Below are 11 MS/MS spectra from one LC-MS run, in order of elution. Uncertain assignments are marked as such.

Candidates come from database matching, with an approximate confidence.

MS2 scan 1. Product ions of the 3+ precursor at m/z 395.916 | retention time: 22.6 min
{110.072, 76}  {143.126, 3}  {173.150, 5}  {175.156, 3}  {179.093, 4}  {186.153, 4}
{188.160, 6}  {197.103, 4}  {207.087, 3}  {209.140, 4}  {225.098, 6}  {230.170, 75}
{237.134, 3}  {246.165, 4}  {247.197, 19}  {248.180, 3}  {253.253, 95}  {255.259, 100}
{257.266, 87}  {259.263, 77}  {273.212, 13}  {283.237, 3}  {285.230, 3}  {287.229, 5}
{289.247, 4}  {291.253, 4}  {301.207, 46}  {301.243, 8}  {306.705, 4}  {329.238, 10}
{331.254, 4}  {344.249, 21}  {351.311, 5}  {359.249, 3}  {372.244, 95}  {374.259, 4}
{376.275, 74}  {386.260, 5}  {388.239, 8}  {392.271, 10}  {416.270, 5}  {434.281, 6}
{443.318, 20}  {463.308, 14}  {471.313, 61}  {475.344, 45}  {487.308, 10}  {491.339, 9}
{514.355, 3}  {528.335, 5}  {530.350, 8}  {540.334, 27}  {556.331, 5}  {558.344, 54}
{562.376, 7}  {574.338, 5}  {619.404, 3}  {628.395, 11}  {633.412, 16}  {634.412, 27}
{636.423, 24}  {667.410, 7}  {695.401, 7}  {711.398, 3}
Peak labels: 376.275 y1 +K(+229.16), 475.344 y2 +V, 628.395 y3 +H(+15.99), 301.207 b1 +(+229.16)-A, 372.244 b2 +A, 471.313 b3 +V, 558.344 b4 +S, 711.398 b5 +H(+15.99), 359.249 y1-NH3, 540.334 b4-H2O, 273.212 a1, 344.249 a2, 443.318 a3, 530.350 a4, 110.072 Imm-H, 230.170 cleaved tag
Peptide: (+229.16)-AAVSH(+15.99)VK(+229.16) - likely
Neutral mass: 1184.726 Da

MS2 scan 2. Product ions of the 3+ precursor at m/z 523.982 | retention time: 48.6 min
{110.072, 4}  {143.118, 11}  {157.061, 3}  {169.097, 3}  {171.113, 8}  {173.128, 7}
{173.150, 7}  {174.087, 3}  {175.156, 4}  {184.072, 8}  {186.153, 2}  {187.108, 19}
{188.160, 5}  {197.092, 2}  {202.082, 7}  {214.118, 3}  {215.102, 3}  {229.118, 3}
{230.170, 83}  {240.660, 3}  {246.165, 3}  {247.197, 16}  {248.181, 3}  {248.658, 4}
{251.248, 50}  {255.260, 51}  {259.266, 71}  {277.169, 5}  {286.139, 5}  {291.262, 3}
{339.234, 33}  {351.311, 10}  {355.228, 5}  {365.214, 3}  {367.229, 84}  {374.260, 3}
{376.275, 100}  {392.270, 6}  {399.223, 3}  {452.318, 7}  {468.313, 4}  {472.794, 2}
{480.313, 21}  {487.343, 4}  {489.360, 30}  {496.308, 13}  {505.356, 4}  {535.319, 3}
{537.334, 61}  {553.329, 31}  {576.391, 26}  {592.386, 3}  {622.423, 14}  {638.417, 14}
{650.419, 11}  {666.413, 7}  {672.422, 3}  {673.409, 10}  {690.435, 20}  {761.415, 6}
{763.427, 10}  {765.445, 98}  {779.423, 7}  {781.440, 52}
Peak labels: 376.275 y1 +K(+229.16), 489.360 y2 +I, 576.391 y3 +S, 690.435 y4 +N, 496.308 b2 +(+229.16)-H(+15.99)I, 248.658 b2++, 553.329 b3 +G, 277.169 b3++, 666.413 b4 +I, 781.440 b5 +D, 672.422 y4-H2O, 673.409 y4-NH3, 535.319 b3-H2O, 763.427 b5-H2O, 355.228 a1, 468.313 a2, 638.417 a4, 286.139 internal GID, 399.223 internal IGID, 110.072 Imm-H, 230.170 cleaved tag
Peptide: (+229.16)-H(+15.99)IGIDVNSIK(+229.16) - long shot
Neutral mass: 1568.924 Da

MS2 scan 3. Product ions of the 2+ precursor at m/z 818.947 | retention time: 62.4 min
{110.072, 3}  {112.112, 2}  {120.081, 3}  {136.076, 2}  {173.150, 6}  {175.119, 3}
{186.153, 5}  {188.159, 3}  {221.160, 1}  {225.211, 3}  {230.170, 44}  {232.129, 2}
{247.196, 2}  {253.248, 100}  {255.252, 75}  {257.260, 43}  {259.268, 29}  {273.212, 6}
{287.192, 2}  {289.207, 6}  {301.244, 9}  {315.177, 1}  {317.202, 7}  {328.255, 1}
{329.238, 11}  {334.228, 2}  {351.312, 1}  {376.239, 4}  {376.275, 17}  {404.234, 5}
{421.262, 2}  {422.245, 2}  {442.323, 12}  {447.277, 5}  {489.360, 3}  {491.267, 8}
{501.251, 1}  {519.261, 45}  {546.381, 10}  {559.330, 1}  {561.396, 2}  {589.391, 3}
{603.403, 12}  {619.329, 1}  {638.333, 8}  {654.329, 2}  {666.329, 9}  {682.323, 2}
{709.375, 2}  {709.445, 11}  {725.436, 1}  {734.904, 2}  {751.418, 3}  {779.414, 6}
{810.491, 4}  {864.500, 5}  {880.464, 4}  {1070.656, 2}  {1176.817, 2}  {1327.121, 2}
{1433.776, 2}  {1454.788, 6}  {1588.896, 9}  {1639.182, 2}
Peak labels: 376.275 y1 +K(+229.16), 489.360 y2 +I, 546.381 y3 +G, 709.445 y4 +Y, 317.202 b1 +(+229.16)-S, 404.234 b2 +S, 519.261 b3 +D, 666.329 b4 +F, 779.414 b5 +L, 501.251 b3-H2O, 289.207 a1, 376.239 a2, 491.267 a3, 638.333 a4, 751.418 a5, 120.081 Imm-F, 136.076 Imm-Y, 230.170 cleaved tag
Peptide: (+229.16)-SSDFLM(+15.99)YGIK(+229.16) isolated at M+2 - near certain
Chemical formula: C69[13C]8H121N13[15N]2O21S
Neutral mass: 1635.879 Da (M+2 peak)

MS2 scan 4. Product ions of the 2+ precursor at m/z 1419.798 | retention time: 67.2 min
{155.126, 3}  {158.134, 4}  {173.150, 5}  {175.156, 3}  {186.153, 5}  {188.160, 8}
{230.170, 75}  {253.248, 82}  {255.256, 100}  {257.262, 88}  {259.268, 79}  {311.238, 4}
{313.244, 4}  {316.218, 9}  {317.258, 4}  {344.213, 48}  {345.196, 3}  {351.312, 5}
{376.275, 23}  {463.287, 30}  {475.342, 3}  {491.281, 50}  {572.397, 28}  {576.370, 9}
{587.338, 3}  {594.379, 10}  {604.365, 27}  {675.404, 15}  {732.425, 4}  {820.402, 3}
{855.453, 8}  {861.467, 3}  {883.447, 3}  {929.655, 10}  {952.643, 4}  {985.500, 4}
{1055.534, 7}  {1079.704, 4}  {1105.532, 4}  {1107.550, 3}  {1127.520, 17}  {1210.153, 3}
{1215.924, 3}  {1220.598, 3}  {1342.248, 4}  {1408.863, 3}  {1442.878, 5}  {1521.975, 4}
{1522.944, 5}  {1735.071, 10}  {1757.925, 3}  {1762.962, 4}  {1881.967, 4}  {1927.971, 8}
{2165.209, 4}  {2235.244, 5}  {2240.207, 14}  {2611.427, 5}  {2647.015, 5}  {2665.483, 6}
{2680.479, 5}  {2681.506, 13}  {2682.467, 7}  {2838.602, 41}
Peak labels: 376.275 y1 +K(+229.16), 475.342 y2 +V, 572.397 y3 +P, 929.655 y4 +K(+229.16), 2235.244 y16, 344.213 b1 +(+229.16)-N, 491.281 b2 +F, 604.365 b3 +L, 675.404 b4 +A, 732.425 b5 +G, 883.447 b6 +E(+21.98), 1127.520 b8 +ED, 587.338 b3-NH3, 316.218 a1, 463.287 a2, 576.370 a3, 855.453 a6, 2838.602 parent, 230.170 cleaved tag
Peptide: (+229.16)-NFLAGEEDNVISQIQK(+229.16)PVK(+229.16) with a sodium ion in place of a proton (+21.982 Da); the site is not settled - very likely
Neutral mass: 2837.581 Da

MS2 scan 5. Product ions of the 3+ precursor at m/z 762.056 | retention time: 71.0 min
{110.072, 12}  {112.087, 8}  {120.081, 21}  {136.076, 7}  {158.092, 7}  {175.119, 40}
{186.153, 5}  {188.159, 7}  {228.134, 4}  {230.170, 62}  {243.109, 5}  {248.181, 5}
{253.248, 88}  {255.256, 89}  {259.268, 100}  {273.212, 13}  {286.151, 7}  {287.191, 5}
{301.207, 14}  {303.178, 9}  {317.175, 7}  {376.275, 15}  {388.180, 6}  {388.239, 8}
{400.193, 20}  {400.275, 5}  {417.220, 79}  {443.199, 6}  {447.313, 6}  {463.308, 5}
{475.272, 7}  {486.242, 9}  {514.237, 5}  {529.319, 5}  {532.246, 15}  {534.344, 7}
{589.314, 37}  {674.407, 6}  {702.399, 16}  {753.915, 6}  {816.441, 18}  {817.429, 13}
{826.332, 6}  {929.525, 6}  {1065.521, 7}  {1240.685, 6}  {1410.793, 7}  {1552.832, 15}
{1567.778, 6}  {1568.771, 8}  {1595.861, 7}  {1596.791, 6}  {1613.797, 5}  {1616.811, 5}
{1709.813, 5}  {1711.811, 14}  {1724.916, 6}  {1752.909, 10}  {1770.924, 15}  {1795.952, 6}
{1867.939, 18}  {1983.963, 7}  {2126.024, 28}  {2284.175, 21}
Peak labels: 175.119 y1 +R, 303.178 y2 +Q, 417.220 y3 +N, 1983.963 y18, 301.207 b1 +(+229.16)-A, 388.239 b2 +S, 475.272 b3 +S, 589.314 b4 +N, 702.399 b5 +L, 817.429 b6 +D, 1867.939 b16, 158.092 y1-NH3, 286.151 y2-NH3, 400.193 y3-NH3, 514.237 y4-NH3, 273.212 a1, 674.407 a5, 112.087 Imm-R-NH3, 120.081 Imm-F, 230.170 cleaved tag
Peptide: (+229.16)-ASSNLDLLGFGINAENNQR plus a sodium ion in place of a proton (+21.982 Da), site not determined - very likely
Neutral mass: 2283.146 Da

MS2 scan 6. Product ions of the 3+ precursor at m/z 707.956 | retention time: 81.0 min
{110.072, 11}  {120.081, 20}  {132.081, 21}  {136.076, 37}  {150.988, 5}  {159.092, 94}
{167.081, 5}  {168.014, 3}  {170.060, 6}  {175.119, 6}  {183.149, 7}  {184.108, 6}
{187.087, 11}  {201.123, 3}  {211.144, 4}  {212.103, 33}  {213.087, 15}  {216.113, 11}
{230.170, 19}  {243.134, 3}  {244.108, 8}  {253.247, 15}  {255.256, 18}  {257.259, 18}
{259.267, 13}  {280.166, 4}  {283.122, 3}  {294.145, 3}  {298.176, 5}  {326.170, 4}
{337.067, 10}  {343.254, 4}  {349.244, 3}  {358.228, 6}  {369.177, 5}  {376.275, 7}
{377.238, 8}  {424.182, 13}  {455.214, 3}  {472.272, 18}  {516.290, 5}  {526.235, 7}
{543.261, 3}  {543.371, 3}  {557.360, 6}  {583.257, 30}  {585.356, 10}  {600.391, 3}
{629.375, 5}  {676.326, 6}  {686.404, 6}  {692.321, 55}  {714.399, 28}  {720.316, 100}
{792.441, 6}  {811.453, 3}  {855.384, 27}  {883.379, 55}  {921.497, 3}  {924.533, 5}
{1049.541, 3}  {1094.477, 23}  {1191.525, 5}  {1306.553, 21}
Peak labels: 168.014 y1 +C[+45.9877], 377.238 b1 +[+229.1629]-F, 526.235 b2 +C[+45.9877], 583.257 b3 +G, 720.316 b4 +H, 883.379 b5 +Y, 1094.477 b7 +PN, 1191.525 b8 +P, 1306.553 b9 +D, 349.244 a1, 692.321 a4, 855.384 a5, 184.108 internal PN-CO, 212.103 internal PN, 213.087 internal PD, 216.113 internal GW-CO, 243.134 internal IE, 244.108 internal GW, 326.170 internal PDI, 424.182 internal PNPD, 455.214 internal PDIE, 110.072 Imm-H, 120.081 Imm-F, 136.076 Imm-Y, 159.092 Imm-W, 230.170 cleaved tag
Peptide: [+229.1629]-FC[+45.9877]GHYPNPDIEYGWC[+45.9877] - very likely
Neutral mass: 2120.846 Da

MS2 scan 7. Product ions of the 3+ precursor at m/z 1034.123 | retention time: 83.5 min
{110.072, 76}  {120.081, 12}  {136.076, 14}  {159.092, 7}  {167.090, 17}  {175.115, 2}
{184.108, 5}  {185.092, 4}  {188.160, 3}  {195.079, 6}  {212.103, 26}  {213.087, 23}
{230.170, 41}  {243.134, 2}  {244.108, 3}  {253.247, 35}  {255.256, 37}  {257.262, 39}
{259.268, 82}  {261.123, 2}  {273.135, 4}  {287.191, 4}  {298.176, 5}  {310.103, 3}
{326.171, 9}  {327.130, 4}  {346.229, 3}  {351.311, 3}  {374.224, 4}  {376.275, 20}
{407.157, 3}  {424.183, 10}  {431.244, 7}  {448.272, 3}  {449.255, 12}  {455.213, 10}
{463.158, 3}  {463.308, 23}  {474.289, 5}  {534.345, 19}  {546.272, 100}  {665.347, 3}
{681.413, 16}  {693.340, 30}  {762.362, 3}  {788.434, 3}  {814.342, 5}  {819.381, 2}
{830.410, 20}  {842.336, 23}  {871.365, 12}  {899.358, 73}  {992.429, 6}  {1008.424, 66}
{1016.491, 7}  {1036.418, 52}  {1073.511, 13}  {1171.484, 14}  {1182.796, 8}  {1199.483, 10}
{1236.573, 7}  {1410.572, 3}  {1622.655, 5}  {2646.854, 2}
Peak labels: 376.275 y1 +K[+229.1629], 463.308 y2 +S, 534.345 y3 +A, 681.413 y4 +F, 830.410 y5 +C[+45.9877], 1016.491 y6 +W, 1073.511 y7 +G, 1236.573 y8 +Y, 287.191 b1 +[+229.1629]-G, 374.224 b2 +S, 431.244 b3 +G, 546.272 b4 +N[+0.9840], 693.340 b5 +F, 842.336 b6 +C[+45.9877], 899.358 b7 +G, 1036.418 b8 +H, 1199.483 b9 +Y, 1410.572 b11 +PN, 1622.655 b13 +PD, 346.229 a2, 665.347 a5, 814.342 a6, 871.365 a7, 1008.424 a8, 1171.484 a9, 184.108 internal PN-CO, 185.092 internal PD-CO, 212.103 internal PN, 213.087 internal PD, 243.134 internal IE, 244.108 internal GW, 261.123 internal YP, 326.171 internal PDI, 327.130 internal NPD, 407.157 internal SGN[+0.9840]F, 424.183 internal PNPD, 455.213 internal PDIE, 110.072 Imm-H, 120.081 Imm-F, 136.076 Imm-Y, 159.092 Imm-W, 230.170 cleaved tag
Peptide: [+229.1629]-GSGN[+0.9840]FC[+45.9877]GHYPNPDIEYGWC[+45.9877]FASK[+229.1629] - very likely
Neutral mass: 3099.347 Da

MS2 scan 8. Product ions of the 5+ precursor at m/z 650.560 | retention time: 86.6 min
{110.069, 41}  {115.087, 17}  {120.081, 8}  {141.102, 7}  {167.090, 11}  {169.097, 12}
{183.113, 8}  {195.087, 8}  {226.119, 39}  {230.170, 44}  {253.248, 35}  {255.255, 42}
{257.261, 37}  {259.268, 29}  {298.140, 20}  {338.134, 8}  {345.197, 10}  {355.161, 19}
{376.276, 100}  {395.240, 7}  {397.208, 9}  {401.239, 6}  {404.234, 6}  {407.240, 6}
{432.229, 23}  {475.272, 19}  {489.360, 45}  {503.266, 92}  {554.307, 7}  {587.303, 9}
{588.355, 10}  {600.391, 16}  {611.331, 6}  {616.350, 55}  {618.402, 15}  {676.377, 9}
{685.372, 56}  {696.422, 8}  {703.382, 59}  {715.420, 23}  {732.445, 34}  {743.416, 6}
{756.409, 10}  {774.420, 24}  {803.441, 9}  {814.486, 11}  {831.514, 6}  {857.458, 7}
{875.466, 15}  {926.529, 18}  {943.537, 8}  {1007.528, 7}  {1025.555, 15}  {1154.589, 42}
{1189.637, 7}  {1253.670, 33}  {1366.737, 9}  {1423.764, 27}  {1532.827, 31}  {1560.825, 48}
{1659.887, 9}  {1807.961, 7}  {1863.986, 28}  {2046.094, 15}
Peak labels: none
Peptide: not identified
Neutral mass: 3247.764 Da

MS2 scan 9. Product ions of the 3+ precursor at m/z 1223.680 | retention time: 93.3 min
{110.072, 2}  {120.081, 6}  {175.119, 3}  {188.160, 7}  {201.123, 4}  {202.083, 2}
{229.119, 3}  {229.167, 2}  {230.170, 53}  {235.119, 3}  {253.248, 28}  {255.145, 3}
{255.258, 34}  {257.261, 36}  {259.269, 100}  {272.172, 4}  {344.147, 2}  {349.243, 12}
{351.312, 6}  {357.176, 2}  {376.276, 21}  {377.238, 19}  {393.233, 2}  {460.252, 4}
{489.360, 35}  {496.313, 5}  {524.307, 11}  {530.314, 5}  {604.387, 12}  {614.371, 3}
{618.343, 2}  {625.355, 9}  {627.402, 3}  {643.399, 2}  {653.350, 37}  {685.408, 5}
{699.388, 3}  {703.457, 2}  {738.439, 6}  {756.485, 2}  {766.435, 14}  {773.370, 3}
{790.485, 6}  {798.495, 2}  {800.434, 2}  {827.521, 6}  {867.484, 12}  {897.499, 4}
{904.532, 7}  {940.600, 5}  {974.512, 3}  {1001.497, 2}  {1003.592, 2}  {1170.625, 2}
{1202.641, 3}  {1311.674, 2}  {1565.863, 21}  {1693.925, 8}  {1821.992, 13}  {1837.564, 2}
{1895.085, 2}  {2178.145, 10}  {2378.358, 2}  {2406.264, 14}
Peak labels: 376.276 y1 +K(+229.16), 489.360 y2 +L, 604.387 y3 +D, 703.457 y4 +V, 790.485 y5 +S, 904.532 y6 +N, 1003.592 y7 +V, 377.238 b1 +(+229.16)-F, 524.307 b2 +F, 653.350 b3 +E, 766.435 b4 +L, 867.484 b5 +T, 1565.863 b9, 1693.925 b10 +Q, 1821.992 b11 +Q, 2178.145 b14 +LQD, 2406.264 b16 +LD, 349.243 a1, 496.313 a2, 625.355 a3, 738.439 a4, 201.123 internal DL-CO, 202.083 internal NS, 229.119 internal DL, 344.147 internal DLD, 357.176 internal LQD, 685.408 internal TPEK(+229.16), 699.388 internal PEK(+229.16)N(+0.98), 120.081 Imm-F, 230.170 cleaved tag
Peptide: (+229.16)-FFELTPEK(+229.16)N(+0.98)QQLQDLDLFVNSVDLK(+229.16) - toss-up; else (+229.16)-FFEITPEK(+229.16)N(+0.98)QQLQDLDIFVNSVDIK(+229.16) - toss-up
The I/L forms fit the peaks equally well.
Neutral mass: 3668.018 Da

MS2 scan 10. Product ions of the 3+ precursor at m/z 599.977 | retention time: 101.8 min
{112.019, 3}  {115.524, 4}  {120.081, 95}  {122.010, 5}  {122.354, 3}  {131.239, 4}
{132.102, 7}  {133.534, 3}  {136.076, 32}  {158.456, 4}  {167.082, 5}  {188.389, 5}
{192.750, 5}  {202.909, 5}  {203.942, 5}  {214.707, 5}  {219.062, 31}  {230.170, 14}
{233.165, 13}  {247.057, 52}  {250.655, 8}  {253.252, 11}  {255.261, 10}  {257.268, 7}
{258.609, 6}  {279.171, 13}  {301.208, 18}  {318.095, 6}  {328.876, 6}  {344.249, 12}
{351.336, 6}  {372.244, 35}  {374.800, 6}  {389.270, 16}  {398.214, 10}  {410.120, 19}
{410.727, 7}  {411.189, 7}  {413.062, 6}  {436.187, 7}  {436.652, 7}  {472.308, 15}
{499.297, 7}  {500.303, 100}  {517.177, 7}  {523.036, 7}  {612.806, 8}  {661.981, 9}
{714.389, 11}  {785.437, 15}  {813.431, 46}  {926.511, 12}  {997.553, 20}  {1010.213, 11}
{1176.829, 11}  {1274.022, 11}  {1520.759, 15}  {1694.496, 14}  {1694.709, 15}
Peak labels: 132.102 y1 +L, 279.171 y2 +F, 301.208 b1 +[+229.1629]-A, 372.244 b2 +A, 500.303 b3 +Q, 813.431 b6 +PSE, 926.511 b7 +I, 997.553 b8 +A, 344.249 a2, 472.308 a3, 785.437 a6, 219.062 internal PC[+45.9877]-CO, 247.057 internal PC[+45.9877], 318.095 internal APC[+45.9877], 410.120 internal PC[+45.9877]Y, 120.081 Imm-F, 136.076 Imm-Y, 230.170 cleaved tag
Peptide: [+229.1629]-AAQPSEIAPC[+45.9877]YLFL - very likely
Neutral mass: 1796.909 Da

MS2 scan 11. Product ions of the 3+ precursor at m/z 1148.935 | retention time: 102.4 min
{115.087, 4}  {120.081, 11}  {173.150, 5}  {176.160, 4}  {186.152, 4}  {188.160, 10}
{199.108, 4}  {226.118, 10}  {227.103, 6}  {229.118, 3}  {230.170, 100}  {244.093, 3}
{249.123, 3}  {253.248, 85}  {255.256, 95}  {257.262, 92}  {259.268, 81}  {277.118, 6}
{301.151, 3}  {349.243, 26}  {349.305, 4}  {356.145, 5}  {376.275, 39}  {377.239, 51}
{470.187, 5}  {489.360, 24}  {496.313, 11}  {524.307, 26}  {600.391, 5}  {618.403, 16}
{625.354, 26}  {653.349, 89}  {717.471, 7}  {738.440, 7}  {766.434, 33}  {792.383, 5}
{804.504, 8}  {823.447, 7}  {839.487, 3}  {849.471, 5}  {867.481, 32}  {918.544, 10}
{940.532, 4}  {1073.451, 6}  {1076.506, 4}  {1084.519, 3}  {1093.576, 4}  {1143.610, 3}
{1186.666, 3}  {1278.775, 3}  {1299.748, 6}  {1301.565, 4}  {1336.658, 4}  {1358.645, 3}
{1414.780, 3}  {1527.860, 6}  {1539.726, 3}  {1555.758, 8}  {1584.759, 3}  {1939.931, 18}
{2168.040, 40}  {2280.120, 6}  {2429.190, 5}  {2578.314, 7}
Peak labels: 376.275 y1 +K(+229.16), 489.360 y2 +I, 618.403 y3 +E, 717.471 y4 +V, 804.504 y5 +S, 918.544 y6 +N, 1414.780 y10, 1527.860 y11 +L, 2578.314 y20, 377.239 b1 +(+229.16)-F, 524.307 b2 +F, 653.349 b3 +E, 766.434 b4 +I, 867.481 b5 +T, 1093.576 b7 +PE, 1336.658 b9 +EN, 2168.040 b16, 600.391 y3-H2O, 849.471 b5-H2O, 349.243 a1, 496.313 a2, 625.354 a3, 738.440 a4, 839.487 a5, 199.108 internal TP, 226.118 internal PQ, 227.103 internal PE, 229.118 internal DL, 244.093 internal EN, 249.123 internal FE-CO, 277.118 internal FE, 301.151 internal VNS, 356.145 internal PEE, 470.187 internal PEEN, 120.081 Imm-F, 230.170 cleaved tag
Peptide: (+229.16)-FFEITPEENPQLQDLDIFVNSVEIK(+229.16) + a sodium ion in place of a proton (+21.982 Da) (site open) - very likely
Neutral mass: 3443.783 Da

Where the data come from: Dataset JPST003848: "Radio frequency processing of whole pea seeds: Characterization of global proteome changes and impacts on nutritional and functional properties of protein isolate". This one is from Lathyrus oleraceus subsp. oleraceus. Experimental condition: material: seed protein isolate. The proteins underwent trypsin digestion. Measured on Q Exactive.